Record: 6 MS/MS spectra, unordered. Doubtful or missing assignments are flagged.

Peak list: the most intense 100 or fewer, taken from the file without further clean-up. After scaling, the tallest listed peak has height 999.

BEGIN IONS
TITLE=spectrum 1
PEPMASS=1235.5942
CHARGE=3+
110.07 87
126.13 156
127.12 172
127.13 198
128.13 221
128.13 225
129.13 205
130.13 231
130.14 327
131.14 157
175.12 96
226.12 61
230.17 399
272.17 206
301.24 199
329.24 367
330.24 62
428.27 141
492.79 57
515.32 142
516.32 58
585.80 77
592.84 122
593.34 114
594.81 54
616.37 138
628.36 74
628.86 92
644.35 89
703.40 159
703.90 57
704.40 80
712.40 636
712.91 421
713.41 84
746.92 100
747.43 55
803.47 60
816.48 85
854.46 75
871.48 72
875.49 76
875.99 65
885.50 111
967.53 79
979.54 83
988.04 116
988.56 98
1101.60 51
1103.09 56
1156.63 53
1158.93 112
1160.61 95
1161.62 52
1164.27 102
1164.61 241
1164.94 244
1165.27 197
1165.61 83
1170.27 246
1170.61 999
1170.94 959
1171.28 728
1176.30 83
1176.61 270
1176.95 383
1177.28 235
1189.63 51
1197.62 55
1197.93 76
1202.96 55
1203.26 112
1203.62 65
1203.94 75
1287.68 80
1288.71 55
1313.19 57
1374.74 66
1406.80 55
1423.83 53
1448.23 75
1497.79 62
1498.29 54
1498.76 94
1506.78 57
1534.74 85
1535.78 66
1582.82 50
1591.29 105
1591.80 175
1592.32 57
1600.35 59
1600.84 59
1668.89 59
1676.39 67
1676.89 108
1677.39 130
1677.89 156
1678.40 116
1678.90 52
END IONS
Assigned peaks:
* 175.12 = y1+ +R
* 272.17 = y2+ +P
* 428.27 = y3+ +R
* 644.35 = y5+ +SE
* 871.48 = y7+ +QV
* 492.79 = y8++ +I
* 592.84 = y10++ +SL
* 628.36 = y11++ +A
* 1423.83 = y13+ +PA
* 712.40 = y13++
* 329.24 = b1+ +(+229.16)-V
* 515.32 = b2+ +W
* 616.37 = b3+ +T
* 703.40 = b4+ +S
* 816.48 = b5+ +L
* 854.46 = y7-NH3+
* 967.53 = y8-NH3+
* 1406.80 = y13-NH3+
* 746.92 = y14-H3PO4++
* 803.47 = y15-H3PO4++
* 875.49 = y17-H3PO4++
* 988.04 = y19-H3PO4++
* 885.50 = b6-H3PO4+
* 1101.60 = b8-H3PO4+
* 1287.68 = b10-H3PO4+
* 1374.74 = b11-H3PO4+
* 1534.74 = b12-H3PO4+
* 301.24 = a1+
* 1202.96 = prec-H3PO4+++
* 226.12 = internal PQ
* 230.17 = intact tag
* 126.13 = tag reporter
* 127.12 = tag reporter
* 127.13 = tag reporter
* 128.13 = tag reporter
* 128.13 = tag reporter
* 129.13 = tag reporter
* 130.13 = tag reporter
* 130.14 = tag reporter
* 131.14 = tag reporter
* 330.24 = b1+ 13C
* 516.32 = b2+ 13C
* 593.34 = y10++ 13C
* 628.86 = y11++ 13C
* 704.40 = b4+ 13C
* 712.91 = y13++ 13C
* 713.41 = y13++ 13C2
Top hit: (+229.16)-VWTSLS(+79.97)SESVSC(+57.02)PQGSLS(+79.97)PAASLIQVSERPR
Estimated probability: 0.50
Alternatives: (+229.16)-VWTSLSS(+79.97)ESVSC(+57.02)PQGSLS(+79.97)PAASLIQVSERPR, probability 0.30; (+229.16)-VWTSLSSES(+79.97)VSC(+57.02)PQGSLS(+79.97)PAASLIQVSERPR, probability 0.15; (+229.16)-VWTSLSSESVS(+79.97)C(+57.02)PQGSLS(+79.97)PAASLIQVSERPR, probability 0.05
These differ only in where the modification sits.

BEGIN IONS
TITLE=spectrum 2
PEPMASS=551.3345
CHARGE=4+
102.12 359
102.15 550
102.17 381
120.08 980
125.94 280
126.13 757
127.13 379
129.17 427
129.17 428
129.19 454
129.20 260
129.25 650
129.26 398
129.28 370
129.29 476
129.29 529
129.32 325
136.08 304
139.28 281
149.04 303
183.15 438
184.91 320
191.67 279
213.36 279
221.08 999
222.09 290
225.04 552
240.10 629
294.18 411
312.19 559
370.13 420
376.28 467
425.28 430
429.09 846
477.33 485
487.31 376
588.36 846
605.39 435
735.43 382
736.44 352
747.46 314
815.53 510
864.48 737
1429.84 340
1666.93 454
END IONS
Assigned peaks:
* 376.28 = y1+ +K(+229.16)
* 477.33 = y2+ +T
* 605.39 = y3+ +Q
* 815.53 = y5+ +PI
* 487.31 = b3+ +(+229.16)-GSL
* 588.36 = b4+ +T
* 735.43 = b5+ +F
* 864.48 = b6+ +E
* 294.18 = internal PLT-H2O
* 312.19 = internal PLT
* 425.28 = internal PLTL
* 120.08 = imm(F)
* 126.13 = tag reporter
* 127.13 = tag reporter
* 736.44 = b5+ 13C
Top hit: (+229.16)-GSLTFEPLTLVPIQTK(+229.16)
Estimated probability: 0.99
Calculated monoisotopic mass: 2201.3077 Da | Precursor error: +0.5 ppm

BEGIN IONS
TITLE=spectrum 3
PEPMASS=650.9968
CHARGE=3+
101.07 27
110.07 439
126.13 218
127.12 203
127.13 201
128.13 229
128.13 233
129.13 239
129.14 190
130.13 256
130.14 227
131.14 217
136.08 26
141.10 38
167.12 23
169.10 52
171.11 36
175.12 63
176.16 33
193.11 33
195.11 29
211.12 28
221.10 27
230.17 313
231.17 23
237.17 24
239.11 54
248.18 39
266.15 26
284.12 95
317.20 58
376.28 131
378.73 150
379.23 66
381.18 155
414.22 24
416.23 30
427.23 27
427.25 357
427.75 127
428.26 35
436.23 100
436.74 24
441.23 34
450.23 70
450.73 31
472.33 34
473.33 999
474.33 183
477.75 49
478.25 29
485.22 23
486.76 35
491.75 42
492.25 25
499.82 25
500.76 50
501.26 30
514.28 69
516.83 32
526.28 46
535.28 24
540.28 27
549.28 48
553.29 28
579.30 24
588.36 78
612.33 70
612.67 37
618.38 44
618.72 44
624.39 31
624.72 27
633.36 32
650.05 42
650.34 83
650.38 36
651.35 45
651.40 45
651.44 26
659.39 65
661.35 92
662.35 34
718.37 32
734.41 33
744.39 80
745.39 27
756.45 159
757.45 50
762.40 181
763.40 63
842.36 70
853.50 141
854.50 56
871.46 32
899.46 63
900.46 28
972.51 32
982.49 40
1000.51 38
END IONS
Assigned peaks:
* 376.28 = y1+ +K(+229.16)
* 473.33 = y2+ +P
* 237.17 = y2++
* 588.36 = y3+ +D
* 659.39 = y4+ +A
* 756.45 = y5+ +P
* 378.73 = y5++
* 853.50 = y6+ +P
* 427.25 = y6++
* 317.20 = b1+ +(+229.16)-S
* 514.28 = b3-H3PO4+
* 661.35 = b4-H3PO4+
* 762.40 = b5-H3PO4+
* 842.36 = b5-H2O+
* 899.46 = b6-H3PO4+
* 450.23 = b6-H3PO4++
* 1000.51 = b7-H3PO4+
* 500.76 = b7-H3PO4++
* 549.28 = b8-H3PO4++
* 141.10 = internal PA-CO
* 167.12 = internal PP-CO
* 169.10 = internal PA
* 195.11 = internal PP
* 211.12 = internal TH-CO
* 221.10 = internal TH-H2O
* 239.11 = internal TH
* 266.15 = internal PPA
* 284.12 = internal PAD
* 381.18 = internal PPAD
* 101.07 = imm(Q)
* 110.07 = imm(H)
* 230.17 = intact tag
* 126.13 = tag reporter
* 127.12 = tag reporter
* 127.13 = tag reporter
* 128.13 = tag reporter
* 128.13 = tag reporter
* 129.13 = tag reporter
* 129.14 = tag reporter
* 130.13 = tag reporter
* 130.14 = tag reporter
* 131.14 = tag reporter
* 231.17 = intact tag 13C
* 379.23 = y5++ 13C
* 427.75 = y6++ 13C
* 428.26 = y6++ 13C2
* 450.73 = b6-H3PO4++ 13C
* 474.33 = y2+ 13C
* 501.26 = b7-H3PO4++ 13C
* 662.35 = b4-H3PO4+ 13C
* 757.45 = y5+ 13C
* 763.40 = b5-H3PO4+ 13C
* 854.50 = y6+ 13C
* 900.46 = b6-H3PO4+ 13C
Top hit: (+229.16)-SQS(+79.97)FTHTPPADPK(+229.16)
Estimated probability: 0.95
Calculated monoisotopic mass: 1949.9654 Da | Precursor error: +1.6 ppm

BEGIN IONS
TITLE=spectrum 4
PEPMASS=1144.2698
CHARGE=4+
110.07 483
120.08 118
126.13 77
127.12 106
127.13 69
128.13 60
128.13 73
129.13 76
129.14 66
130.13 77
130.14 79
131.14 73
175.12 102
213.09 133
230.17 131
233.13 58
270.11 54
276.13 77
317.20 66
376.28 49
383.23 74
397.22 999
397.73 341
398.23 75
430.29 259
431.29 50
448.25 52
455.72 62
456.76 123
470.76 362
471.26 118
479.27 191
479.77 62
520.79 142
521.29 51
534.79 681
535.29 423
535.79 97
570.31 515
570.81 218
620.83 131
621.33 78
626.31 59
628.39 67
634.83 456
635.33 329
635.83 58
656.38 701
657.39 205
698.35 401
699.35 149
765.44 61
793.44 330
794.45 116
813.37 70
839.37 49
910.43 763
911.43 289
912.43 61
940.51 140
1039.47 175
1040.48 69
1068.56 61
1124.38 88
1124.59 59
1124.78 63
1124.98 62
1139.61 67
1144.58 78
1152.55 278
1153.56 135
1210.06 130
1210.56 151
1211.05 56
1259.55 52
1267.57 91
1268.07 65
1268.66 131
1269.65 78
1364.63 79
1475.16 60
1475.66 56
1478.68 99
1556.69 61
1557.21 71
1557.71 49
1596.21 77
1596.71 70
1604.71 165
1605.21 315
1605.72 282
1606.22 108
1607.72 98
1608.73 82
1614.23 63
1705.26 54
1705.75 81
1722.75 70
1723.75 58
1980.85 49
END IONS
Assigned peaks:
* 175.12 = y1+ +R
* 448.25 = y4+ +TAT
* 698.35 = y6+ +YS
* 813.37 = y7+ +D
* 910.43 = y8+ +P
* 455.72 = y8++
* 1039.47 = y9+ +E
* 1152.55 = y10+ +L
* 1364.63 = y12+ +PD
* 1478.68 = y14+ +GG
* 1607.72 = y15+ +E
* 1722.75 = y16+ +D
* 317.20 = b1+ +(+229.16)-S
* 430.29 = b2+ +L
* 656.38 = b4+ +PE
* 793.44 = b5+ +H
* 397.22 = b5++
* 940.51 = b6+ +F
* 470.76 = b6++
* 1068.56 = b7+ +Q
* 534.79 = b7++
* 1139.61 = b8+ +A
* 570.31 = b8++
* 634.83 = b9++ +E
* 1210.06 = y23-H3PO4++
* 1604.71 = y30-H3PO4++
* 626.31 = b9-NH3++
* 628.39 = a4+
* 765.44 = a5+
* 213.09 = internal PD
* 270.11 = internal GPD
* 276.13 = internal FQ
* 110.07 = imm(H)
* 120.08 = imm(F)
* 230.17 = intact tag
* 126.13 = tag reporter
* 127.12 = tag reporter
* 127.13 = tag reporter
* 128.13 = tag reporter
* 128.13 = tag reporter
* 129.13 = tag reporter
* 129.14 = tag reporter
* 130.13 = tag reporter
* 130.14 = tag reporter
* 131.14 = tag reporter
* 397.73 = b5++ 13C
* 398.23 = b5++ 13C2
* 431.29 = b2+ 13C
* 471.26 = b6++ 13C
* 535.29 = b7++ 13C
* 535.79 = b7++ 13C2
* 570.81 = b8++ 13C
* 635.33 = b9++ 13C
* 635.83 = b9++ 13C2
* 657.39 = b4+ 13C
* 699.35 = y6+ 13C
* 794.45 = b5+ 13C
* 911.43 = y8+ 13C
* 912.43 = y8+ 13C2
* 1040.48 = y9+ 13C
* 1153.56 = y10+ 13C
* 1210.56 = y23-H3PO4++ 13C
* 1605.21 = y30-H3PO4++ 13C
* 1605.72 = y30-H3PO4++ 13C2
* 1606.22 = y30-H3PO4++ 13C3
* 1608.73 = y15+ 13C
* 1723.75 = y16+ 13C
Top hit: (+229.16)-SLPEHFQAEPYGLEDDTRS(+79.97)LAADDEGGPDLEPDYSTATR
Estimated probability: 0.70
Alternatives: (+229.16)-SLPEHFQAEPYGLEDDT(+79.97)RSLAADDEGGPDLEPDYSTATR, probability 0.25
These differ only in where the modification sits.

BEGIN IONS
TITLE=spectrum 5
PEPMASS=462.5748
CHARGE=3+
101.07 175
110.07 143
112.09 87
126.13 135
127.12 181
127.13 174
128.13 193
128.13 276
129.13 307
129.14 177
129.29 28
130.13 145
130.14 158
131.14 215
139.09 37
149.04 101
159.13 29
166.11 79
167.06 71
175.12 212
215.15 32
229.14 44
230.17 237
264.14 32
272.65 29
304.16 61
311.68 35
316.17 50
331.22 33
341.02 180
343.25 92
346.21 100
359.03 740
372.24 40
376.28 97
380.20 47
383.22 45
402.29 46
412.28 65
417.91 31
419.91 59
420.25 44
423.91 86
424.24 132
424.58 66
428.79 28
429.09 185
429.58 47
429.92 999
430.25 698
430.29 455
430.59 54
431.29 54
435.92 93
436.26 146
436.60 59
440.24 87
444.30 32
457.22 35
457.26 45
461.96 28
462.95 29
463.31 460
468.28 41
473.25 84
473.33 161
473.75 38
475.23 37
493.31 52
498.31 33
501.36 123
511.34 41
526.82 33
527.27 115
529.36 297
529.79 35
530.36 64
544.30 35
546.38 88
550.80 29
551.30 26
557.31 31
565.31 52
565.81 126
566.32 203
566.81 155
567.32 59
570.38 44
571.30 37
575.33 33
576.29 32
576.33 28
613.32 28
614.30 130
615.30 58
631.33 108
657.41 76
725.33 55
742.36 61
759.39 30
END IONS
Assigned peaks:
* 175.12 = y1+ +R
* 331.22 = y2+ +R
* 166.11 = y2++
* 343.25 = b1+ +(+229.16)-L
* 430.29 = b2+ +S
* 529.36 = b3+ +V
* 657.41 = b4+ +Q
* 457.26 = y4-H3PO4+
* 229.14 = y4-H3PO4++
* 544.30 = y5-H3PO4+
* 272.65 = y5-H3PO4++
* 631.33 = y6-H3PO4+
* 316.17 = y6-H3PO4++
* 759.39 = y7-H3PO4+
* 380.20 = y7-H3PO4++
* 473.25 = y9-H3PO4++
* 412.28 = b2-H2O+
* 511.34 = b3-H2O+
* 557.31 = b9-H3PO4++
* 402.29 = a2+
* 501.36 = a3+
* 429.92 = prec-H3PO4+++
* 101.07 = imm(Q)
* 112.09 = imm(R-NH3)
* 230.17 = intact tag
* 126.13 = tag reporter
* 127.12 = tag reporter
* 127.13 = tag reporter
* 128.13 = tag reporter
* 128.13 = tag reporter
* 129.13 = tag reporter
* 129.14 = tag reporter
* 130.13 = tag reporter
* 130.14 = tag reporter
* 131.14 = tag reporter
* 430.25 = prec-H3PO4+++ 13C
* 431.29 = b2+ 13C
* 473.75 = y9-H3PO4++ 13C
* 530.36 = b3+ 13C
Top hit: (+229.16)-LSVQSSGS(+79.97)RR
Estimated probability: 0.80
Alternatives: (+229.16)-LSVQSS(+79.97)GSRR, probability 0.15
These differ only in where the modification sits.

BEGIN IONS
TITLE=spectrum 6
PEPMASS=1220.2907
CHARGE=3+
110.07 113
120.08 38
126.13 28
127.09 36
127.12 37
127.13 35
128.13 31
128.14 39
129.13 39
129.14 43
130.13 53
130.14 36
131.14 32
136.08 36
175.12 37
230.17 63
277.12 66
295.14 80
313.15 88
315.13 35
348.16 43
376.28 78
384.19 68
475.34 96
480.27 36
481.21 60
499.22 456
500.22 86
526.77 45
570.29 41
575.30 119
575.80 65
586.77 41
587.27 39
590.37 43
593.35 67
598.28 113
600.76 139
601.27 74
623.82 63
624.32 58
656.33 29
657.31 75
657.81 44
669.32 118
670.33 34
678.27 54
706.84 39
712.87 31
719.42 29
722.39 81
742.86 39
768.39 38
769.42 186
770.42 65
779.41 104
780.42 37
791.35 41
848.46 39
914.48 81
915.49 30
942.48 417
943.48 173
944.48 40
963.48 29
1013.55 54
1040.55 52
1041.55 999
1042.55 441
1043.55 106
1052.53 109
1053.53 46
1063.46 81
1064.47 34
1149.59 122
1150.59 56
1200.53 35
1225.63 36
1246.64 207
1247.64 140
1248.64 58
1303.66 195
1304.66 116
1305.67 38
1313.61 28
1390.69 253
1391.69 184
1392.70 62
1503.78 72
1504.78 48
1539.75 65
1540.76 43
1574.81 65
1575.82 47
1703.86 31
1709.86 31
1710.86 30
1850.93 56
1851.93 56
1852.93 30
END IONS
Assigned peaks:
* 175.12 = y1+ +R
* 656.33 = y5+
* 769.42 = y6+ +L
* 1052.53 = y9+ +PAD
* 526.77 = y9++
* 1149.59 = y10+ +P
* 575.30 = y10++
* 1246.64 = y11+ +P
* 623.82 = y11++
* 1303.66 = y12+ +G
* 1390.69 = y13+ +S
* 1503.78 = y14+ +I
* 1574.81 = y15+ +A
* 1703.86 = y16+ +E
* 1850.93 = y17+ +F
* 480.27 = b2+ +(+229.16)-SY
* 593.35 = b3+ +I
* 722.39 = b4+ +E
* 779.41 = b5+ +G
* 942.48 = b6+ +Y
* 1041.55 = b7+ +V
* 1225.63 = b9+ +PS
* 1539.75 = b12+ +QAD
* 1709.86 = b14+ +VA
* 914.48 = a6+
* 1013.55 = a7+
* 277.12 = internal FE
* 295.14 = internal PSQ-H2O
* 313.15 = internal PSQ
* 315.13 = internal QAD
* 348.16 = internal FEA
* 384.19 = internal PSQA
* 499.22 = internal PSQAD
* 598.28 = internal PSQADV
* 110.07 = imm(H)
* 120.08 = imm(F)
* 136.08 = imm(Y)
* 230.17 = intact tag
* 126.13 = tag reporter
* 127.12 = tag reporter
* 127.13 = tag reporter
* 128.13 = tag reporter
* 128.14 = tag reporter
* 129.13 = tag reporter
* 129.14 = tag reporter
* 130.13 = tag reporter
* 130.14 = tag reporter
* 131.14 = tag reporter
* 500.22 = internal PSQAD 13C
* 575.80 = y10++ 13C
* 624.32 = y11++ 13C
* 770.42 = y6+ 13C
* 780.42 = b5+ 13C
* 915.49 = a6+ 13C
* 943.48 = b6+ 13C
* 944.48 = b6+ 13C2
* 1042.55 = b7+ 13C
* 1043.55 = b7+ 13C2
* 1053.53 = y9+ 13C
* 1150.59 = y10+ 13C
* 1247.64 = y11+ 13C
* 1248.64 = y11+ 13C2
* 1304.66 = y12+ 13C
* 1305.67 = y12+ 13C2
* 1391.69 = y13+ 13C
* 1392.70 = y13+ 13C2
* 1504.78 = y14+ 13C
* 1540.76 = b12+ 13C
* 1575.82 = y15+ 13C
* 1710.86 = b14+ 13C
* 1851.93 = y17+ 13C
* 1852.93 = y17+ 13C2
Top hit: (+229.16)-SYIEGYVPSQADVAVFEAISGPPPADLC(+57.02)HALR
Estimated probability: 0.99
Calculated monoisotopic mass: 3657.8340 Da | Precursor error: +4.4 ppm

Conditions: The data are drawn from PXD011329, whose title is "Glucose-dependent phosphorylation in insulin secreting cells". Organism(s): Rattus norvegicus. The protein sample was treated with trypsin for digestion. Recorded on LTQ Orbitrap Elite.